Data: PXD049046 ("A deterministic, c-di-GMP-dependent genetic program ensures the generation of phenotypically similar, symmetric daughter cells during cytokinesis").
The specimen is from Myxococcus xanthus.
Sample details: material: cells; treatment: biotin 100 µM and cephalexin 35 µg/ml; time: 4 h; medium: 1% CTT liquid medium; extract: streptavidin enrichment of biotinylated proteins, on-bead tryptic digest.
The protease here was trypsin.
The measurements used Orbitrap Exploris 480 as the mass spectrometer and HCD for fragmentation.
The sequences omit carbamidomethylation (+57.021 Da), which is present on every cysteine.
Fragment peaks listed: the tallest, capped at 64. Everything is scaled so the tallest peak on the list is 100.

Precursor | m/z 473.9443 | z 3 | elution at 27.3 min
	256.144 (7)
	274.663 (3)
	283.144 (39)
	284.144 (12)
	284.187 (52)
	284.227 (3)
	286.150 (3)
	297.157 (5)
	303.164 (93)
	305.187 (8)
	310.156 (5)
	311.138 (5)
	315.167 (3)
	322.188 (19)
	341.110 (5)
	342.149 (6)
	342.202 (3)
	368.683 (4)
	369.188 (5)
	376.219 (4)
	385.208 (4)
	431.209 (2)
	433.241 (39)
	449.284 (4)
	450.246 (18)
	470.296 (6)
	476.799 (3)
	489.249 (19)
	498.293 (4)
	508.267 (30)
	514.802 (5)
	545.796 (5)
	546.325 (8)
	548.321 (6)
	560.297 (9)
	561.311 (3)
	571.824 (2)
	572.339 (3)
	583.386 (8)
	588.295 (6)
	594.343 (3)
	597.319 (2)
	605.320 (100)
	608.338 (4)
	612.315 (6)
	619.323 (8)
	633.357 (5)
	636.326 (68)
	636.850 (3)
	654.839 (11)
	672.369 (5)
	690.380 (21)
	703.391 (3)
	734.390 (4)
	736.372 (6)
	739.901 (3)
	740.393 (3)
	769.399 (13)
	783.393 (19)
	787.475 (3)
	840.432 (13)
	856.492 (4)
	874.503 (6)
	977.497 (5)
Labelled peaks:
376.219,y(4)
433.241,y(5)
470.296,b(4)
546.325,y(6)
583.386,b(5)
633.357,y(7)
672.369,y(8)-H2O
690.380,y(8)
787.475,b(7)
856.492,b(8)-H2O
874.503,b(8)
Peptide: LKVELFGSLGATGK
Reliability: probable, 90%
Mods: none; Formula: C65H110N16O19; Error: -1.6 ppm; Backbone bonds with an ion: 7 of 13; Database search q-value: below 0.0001; Neutral mass: 1418.811 Da; Order not fixed by the main ion series: L1-E4, A11-K14